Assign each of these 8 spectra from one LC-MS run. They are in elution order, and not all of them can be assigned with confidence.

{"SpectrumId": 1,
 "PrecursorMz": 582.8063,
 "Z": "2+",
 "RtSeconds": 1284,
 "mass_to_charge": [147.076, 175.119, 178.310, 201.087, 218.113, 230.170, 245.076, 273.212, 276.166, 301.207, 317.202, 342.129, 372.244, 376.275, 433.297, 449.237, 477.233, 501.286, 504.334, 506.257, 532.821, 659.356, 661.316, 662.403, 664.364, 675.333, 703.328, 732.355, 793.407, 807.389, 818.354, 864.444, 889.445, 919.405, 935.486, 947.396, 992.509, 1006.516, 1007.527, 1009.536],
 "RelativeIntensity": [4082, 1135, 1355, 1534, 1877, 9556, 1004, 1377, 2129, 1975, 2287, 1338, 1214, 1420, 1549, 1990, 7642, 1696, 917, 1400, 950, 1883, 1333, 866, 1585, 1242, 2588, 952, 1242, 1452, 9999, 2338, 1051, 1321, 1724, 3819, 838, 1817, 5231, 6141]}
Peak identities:
175.119: y1
276.166: y2
506.257: y4
317.202: b1
659.356: b4
889.445: b6
230.170: tag ion
First choice: (tmt)-SLNDTETR
Confidence: uncertain, 60%

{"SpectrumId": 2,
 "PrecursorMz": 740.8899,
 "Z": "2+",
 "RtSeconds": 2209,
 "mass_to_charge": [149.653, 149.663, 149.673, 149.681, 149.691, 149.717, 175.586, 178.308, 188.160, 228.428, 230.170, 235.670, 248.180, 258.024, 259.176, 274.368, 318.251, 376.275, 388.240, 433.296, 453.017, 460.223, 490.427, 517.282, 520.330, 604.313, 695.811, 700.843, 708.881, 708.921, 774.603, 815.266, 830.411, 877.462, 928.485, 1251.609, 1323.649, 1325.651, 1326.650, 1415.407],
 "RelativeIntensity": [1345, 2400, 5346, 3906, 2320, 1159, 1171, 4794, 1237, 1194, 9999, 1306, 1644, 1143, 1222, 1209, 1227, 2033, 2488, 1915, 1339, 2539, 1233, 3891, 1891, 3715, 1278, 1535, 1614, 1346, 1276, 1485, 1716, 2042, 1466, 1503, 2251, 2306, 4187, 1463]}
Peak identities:
376.275: y1
433.296: y2
520.330: y3
877.462: y6
388.240: b2
517.282: b3
604.313: b4
830.411: b6
230.170: tag ion
First choice: (tmt)-SAESPEMSGK(tmt)
Confidence: secure, 99%

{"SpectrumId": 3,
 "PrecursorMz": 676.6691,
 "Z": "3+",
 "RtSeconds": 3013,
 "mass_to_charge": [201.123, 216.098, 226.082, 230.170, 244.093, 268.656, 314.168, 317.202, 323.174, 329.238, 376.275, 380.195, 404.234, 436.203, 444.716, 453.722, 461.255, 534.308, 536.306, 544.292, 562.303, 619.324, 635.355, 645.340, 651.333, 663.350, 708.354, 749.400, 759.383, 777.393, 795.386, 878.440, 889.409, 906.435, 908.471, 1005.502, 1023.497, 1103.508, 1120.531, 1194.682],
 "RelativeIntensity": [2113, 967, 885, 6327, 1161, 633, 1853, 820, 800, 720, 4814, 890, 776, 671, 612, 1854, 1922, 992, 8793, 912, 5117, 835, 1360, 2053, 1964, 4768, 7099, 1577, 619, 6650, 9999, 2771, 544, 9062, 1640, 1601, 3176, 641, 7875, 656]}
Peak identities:
376.275: y1
536.306: y2
268.656: y2^2
651.333: y3
708.354: y4
795.386: y5
908.471: y6
1023.497: y7
317.202: b1
404.234: b2
461.255: b3
562.303: b4
663.350: b5
777.393: b6
906.435: b7
1005.502: b8
1120.531: b9
544.292: b4-H2O
645.340: b5-H2O
759.383: b6-H2O
889.409: b7-NH3
1103.508: b9-NH3
534.308: a4
635.355: a5
749.400: a6
878.440: a7
201.123: internal-IS
216.098: internal-TN
226.082: internal-NE-H2O
244.093: internal-NE
230.170: tag ion
First choice: (tmt)-SSGTTNEVDISGDC(cam)K(tmt)
Confidence: secure, 99%

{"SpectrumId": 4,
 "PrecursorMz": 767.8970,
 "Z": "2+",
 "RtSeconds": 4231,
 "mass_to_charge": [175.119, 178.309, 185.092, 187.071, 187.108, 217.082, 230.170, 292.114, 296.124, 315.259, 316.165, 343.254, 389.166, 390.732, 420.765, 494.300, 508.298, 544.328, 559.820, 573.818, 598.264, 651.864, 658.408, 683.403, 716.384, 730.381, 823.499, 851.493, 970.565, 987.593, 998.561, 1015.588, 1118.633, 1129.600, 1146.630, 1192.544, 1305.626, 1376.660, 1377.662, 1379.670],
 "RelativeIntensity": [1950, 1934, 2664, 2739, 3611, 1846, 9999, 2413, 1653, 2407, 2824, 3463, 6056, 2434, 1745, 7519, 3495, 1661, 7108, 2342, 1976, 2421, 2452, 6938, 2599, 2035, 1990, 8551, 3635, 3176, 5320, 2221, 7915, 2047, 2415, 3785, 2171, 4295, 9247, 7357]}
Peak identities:
292.114: y3
389.166: y4
1192.544: y11
343.254: b1
544.328: b3
1015.588: b7
508.298: b7^2
1146.630: b8
573.818: b8^2
730.381: b11^2
187.071: y2-H2O
683.403: b4-NH3
851.493: b6-NH3
998.561: b7-NH3
1129.600: b8-NH3
315.259: a1
987.593: a7
1118.633: a8
316.165: internal-PAF
230.170: tag ion
First choice: (tmt)-LSNRPAFMPSEG
Confidence: favoured, 75%
Runners-up: (tmt)-ISNRPAFMPSEG, outside chance, 20%
Leucine and isoleucine cannot be told apart here.

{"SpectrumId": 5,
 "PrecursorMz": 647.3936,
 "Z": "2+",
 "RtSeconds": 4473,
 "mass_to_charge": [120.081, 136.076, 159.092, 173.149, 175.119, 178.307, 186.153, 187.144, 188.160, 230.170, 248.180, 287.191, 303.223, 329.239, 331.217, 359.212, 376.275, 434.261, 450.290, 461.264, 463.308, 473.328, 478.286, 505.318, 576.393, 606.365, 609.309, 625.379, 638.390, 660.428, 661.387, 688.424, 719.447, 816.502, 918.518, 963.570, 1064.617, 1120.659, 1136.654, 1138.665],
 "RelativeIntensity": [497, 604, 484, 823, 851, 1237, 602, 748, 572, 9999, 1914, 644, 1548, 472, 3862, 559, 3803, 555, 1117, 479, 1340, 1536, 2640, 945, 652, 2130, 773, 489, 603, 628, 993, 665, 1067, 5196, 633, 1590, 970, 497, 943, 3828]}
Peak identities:
376.275: y1
505.318: y2
606.365: y3
719.447: y4
816.502: y5
963.570: y6
331.217: b1
478.286: b2
688.424: b4
918.518: b6
303.223: a1
450.290: a2
660.428: a4
638.390: p-H2O^2
120.081: imm(F)
230.170: tag ion
First choice: (tmt)-TFPLTEK(tmt)
Confidence: secure, 99%

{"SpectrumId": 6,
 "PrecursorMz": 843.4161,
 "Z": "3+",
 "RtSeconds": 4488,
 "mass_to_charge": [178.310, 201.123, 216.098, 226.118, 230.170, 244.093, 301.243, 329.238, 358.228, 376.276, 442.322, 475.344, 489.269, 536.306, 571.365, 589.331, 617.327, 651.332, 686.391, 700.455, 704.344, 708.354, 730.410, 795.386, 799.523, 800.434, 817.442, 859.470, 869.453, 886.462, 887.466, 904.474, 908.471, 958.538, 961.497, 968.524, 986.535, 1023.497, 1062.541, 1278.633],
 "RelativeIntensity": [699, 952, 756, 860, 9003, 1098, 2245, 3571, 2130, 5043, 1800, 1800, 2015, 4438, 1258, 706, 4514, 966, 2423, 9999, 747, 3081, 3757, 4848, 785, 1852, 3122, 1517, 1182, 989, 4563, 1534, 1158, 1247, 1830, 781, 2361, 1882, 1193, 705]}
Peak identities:
376.276: y1
536.306: y2
651.332: y3
708.354: y4
795.386: y5
908.471: y6
1023.497: y7
358.228: b1
489.269: b2
617.327: b3
730.410: b4
817.442: b5
904.474: b6
961.497: b7
1062.541: b8
886.462: b6-H2O
589.331: a3
201.123: internal-LS
216.098: internal-TN
244.093: internal-NE
230.170: tag ion
First choice: (tmt)-QMQLSSGTTNEVDISGDC(cam)K(tmt)
Confidence: secure, 99%

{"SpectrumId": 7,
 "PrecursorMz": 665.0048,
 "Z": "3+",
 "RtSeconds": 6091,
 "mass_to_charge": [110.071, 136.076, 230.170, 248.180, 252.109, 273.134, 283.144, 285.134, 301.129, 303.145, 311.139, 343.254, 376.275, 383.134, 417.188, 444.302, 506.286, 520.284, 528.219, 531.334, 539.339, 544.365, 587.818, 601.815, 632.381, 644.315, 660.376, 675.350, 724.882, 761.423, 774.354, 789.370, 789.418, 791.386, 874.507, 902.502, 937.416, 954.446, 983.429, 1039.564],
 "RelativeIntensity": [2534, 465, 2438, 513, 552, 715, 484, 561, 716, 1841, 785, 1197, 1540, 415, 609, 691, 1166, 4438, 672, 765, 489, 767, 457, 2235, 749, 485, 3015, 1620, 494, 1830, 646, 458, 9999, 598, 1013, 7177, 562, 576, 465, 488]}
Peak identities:
303.145: y2
417.188: y3
644.315: y5
791.386: y6
954.446: y7
343.254: b1
444.302: b2
531.334: b3
660.376: b4
789.418: b5
902.502: b6
1039.564: b7
520.284: b7^2
601.815: b8^2
675.350: b9^2
724.882: b10^2
285.134: y2-H2O
528.219: y4-NH3
774.354: y6-NH3
937.416: y7-NH3
632.381: a4
761.423: a5
874.507: a6
252.109: internal-NH
273.134: internal-HY-CO
283.144: internal-YF-CO
301.129: internal-HY
311.139: internal-YF
110.071: imm(H)
136.076: imm(Y)
230.170: tag ion
First choice: (tmt)-ITSEELHYFVQNHF
Confidence: secure, 99%

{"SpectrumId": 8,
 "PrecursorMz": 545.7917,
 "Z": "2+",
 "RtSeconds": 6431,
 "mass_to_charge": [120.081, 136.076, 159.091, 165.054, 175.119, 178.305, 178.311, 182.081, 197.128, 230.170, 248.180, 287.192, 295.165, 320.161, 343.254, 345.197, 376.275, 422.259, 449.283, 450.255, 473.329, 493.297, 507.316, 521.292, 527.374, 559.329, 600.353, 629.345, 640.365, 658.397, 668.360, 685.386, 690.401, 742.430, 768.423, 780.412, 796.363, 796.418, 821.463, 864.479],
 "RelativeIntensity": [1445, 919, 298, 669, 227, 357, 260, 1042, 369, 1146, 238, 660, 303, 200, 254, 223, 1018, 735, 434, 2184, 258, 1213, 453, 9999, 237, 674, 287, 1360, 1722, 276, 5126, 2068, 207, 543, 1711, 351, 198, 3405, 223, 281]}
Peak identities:
182.081: y1
295.165: y2
287.192: b1
450.255: b2
521.292: b3
668.360: b4
796.418: b5
422.259: a2
493.297: a3
640.365: a4
768.423: a5
120.081: imm(F)
136.076: imm(Y)
230.170: tag ion
First choice: (tmt)-GYAFQIY
Confidence: secure, 99%

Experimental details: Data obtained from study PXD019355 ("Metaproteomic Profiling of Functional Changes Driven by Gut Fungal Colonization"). Biological source: Mus musculus. Jejunal tissue lysed by bead-beating, trypsin digested, TMT 6-plex labelled, C18 nanoLC 120 min gradient, Orbitrap Fusion Lumos with MS2 and MS3 (SPS) acquisition. Sample conditions: material: jejunal tissue. Proteolytic enzyme: trypsin. Measured on Orbitrap Fusion Lumos (HCD).